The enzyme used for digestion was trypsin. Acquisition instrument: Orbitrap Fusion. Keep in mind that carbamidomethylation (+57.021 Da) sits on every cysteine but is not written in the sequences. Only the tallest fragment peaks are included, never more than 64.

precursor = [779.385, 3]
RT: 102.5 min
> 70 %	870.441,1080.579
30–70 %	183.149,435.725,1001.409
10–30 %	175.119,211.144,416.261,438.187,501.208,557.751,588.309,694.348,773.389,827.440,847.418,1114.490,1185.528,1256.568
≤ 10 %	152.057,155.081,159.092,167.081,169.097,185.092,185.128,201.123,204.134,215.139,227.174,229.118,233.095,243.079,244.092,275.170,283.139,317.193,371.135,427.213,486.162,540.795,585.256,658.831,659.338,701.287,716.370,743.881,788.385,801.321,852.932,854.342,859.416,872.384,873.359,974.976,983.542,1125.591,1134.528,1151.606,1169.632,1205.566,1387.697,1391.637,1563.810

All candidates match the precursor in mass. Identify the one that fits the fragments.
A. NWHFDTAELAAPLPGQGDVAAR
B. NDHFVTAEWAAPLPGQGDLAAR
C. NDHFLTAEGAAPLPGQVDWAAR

Candidate A: NWHFDTAELAAPLPGQGDVAAR. For the b and y ions, the match counts are 19 for A, 2 for B and 2 for C.

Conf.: 0.99
Peak assignments: 175.12 y1 | 317.19 y3 | 416.26 y4 | 588.31 y6 | 716.37 y7 | 773.39 y8 | 870.44 y9 | 435.73 y9^2+ | 1080.58 y11 | 540.80 y11^2+ | 1151.61 y12 | 438.19 b3 | 585.26 b4 | 1001.41 b8 | 501.21 b8^2+ | 1114.49 b9 | 557.75 b9^2+ | 1185.53 b10 | 1256.57 b11 | 427.21 y9-17^2+ | 155.08 int(PG) | 169.10 int(AP) | 183.15 int(PL-28) | 185.13 int(LA) | 211.14 int(PL) | 283.14 int(PGQ) | 159.09 imm. W